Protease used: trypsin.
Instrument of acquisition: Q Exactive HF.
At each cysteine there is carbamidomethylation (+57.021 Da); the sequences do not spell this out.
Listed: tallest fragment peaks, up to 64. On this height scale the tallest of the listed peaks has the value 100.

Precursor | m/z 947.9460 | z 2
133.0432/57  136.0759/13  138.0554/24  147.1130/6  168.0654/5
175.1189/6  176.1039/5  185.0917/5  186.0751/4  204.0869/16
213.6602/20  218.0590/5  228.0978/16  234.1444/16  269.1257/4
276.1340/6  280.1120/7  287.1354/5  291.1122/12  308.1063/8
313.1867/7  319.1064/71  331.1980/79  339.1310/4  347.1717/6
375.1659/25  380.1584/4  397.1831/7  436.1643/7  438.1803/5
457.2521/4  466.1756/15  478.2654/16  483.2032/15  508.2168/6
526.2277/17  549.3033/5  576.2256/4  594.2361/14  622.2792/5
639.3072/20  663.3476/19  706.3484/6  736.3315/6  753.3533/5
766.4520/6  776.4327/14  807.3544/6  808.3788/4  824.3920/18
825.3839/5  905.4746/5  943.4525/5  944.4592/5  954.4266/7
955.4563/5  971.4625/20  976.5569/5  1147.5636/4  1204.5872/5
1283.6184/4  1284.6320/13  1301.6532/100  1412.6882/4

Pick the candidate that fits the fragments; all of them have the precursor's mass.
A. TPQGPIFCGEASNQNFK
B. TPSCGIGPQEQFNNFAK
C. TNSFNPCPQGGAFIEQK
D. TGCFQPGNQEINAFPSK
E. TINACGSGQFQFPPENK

D (TGCFQPGNQEINAFPSK).

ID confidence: 0.99
Ions assigned: 133.0432 -> imm(C(cam)), 147.1130 -> y1, 185.0917 -> int PS, 218.0590 -> int GC, 234.1444 -> y2, 269.1257 -> int PGN, 276.1340 -> int FQ, 280.1120 -> int CF-CO, 291.1122 -> a3, 308.1063 -> int CF, 313.1867 -> y3-H2O, 319.1064 -> b3, 331.1980 -> y3, 397.1831 -> int QPGN, 436.1643 -> int CFQ, 438.1803 -> a4, 466.1756 -> b4, 478.2654 -> y4, 526.2277 -> int PGNQE, 549.3033 -> y5, 576.2256 -> b5-H2O, 594.2361 -> b5, 639.3072 -> int PGNQEI, 663.3476 -> y6, 706.3484 -> y13-H2O^2+, 776.4327 -> y7, 905.4746 -> y8, 1147.5636 -> y10, 1204.5872 -> y11, 1284.6320 -> y12-NH3, 1301.6532 -> y12, 1412.6882 -> y13-NH3